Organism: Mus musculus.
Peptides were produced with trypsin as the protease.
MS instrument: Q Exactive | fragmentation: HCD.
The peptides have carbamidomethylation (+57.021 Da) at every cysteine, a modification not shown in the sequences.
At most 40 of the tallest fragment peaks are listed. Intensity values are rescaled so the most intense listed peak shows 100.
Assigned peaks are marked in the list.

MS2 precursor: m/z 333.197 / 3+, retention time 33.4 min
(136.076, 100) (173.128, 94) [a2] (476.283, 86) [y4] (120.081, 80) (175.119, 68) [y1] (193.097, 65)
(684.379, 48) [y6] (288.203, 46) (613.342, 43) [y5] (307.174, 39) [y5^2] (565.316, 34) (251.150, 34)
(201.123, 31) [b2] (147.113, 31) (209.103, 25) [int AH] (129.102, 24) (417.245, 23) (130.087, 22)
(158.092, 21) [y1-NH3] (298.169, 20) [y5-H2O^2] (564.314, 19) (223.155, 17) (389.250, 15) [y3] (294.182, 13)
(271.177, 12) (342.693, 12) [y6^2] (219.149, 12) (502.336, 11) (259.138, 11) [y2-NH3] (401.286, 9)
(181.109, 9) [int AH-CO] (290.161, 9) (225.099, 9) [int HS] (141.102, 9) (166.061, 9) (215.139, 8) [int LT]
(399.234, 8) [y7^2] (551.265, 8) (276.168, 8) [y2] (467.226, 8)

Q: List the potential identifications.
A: ISLAHSLTR (prob. 99%)

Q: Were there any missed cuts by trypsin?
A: None.

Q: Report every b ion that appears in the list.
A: b2.